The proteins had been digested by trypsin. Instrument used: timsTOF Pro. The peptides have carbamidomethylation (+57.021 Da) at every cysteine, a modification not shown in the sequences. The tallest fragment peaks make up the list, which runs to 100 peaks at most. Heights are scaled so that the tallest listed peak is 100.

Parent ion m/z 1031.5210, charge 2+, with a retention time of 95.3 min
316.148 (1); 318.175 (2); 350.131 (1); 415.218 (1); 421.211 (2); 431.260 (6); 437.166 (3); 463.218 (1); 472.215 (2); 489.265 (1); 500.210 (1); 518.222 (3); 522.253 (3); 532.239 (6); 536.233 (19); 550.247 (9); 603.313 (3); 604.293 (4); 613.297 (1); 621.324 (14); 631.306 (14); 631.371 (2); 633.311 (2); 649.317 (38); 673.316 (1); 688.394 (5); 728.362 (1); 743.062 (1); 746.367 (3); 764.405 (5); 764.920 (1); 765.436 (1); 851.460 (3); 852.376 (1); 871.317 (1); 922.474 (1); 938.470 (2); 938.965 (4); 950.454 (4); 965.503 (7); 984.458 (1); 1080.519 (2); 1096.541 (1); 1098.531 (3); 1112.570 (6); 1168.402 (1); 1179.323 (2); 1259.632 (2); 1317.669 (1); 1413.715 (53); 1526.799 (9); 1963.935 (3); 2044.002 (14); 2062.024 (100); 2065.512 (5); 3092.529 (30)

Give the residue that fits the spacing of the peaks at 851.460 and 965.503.
The observed gap, 114.043, agrees with the residue mass of asparagine (N), 114.043.

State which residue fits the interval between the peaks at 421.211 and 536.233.
Taking the difference yields 115.022, in agreement with aspartate (D), residue mass 115.027.

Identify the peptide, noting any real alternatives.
{"VSFSDLPGFFNYGSILNGK": "99%"}

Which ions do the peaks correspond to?
m/z 316.148: SDL internal
m/z 318.175: y3
m/z 350.131: FSD internal
m/z 421.211: b4
m/z 431.260: y4
m/z 437.166: SFSD internal
m/z 463.218: FSDL internal
m/z 518.222: b5-18
m/z 536.233: b5
m/z 621.324: y11-18^2
m/z 631.306: b6-18
m/z 631.371: y6
m/z 649.317: b6
m/z 688.394: y7
m/z 728.362: b7-18
m/z 746.367: b7
m/z 851.460: y8
m/z 938.470: y17^2
m/z 938.965: y17^2 M+1
m/z 950.454: b9
m/z 965.503: y9
m/z 1112.570: y10
m/z 1259.632: y11
m/z 1413.715: y13
m/z 1526.799: y14
m/z 2062.024: precursor

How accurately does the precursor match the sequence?
Using the theoretical m/z of 1031.5176, one obtains an error of +3.3 ppm.

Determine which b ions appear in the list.
b4, b5, b6, b7 and b9.

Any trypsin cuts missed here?
Count: 0.

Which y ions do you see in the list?
y3, y4, y6, y7, y8, y9, y10, y11, y13, y14 and y17.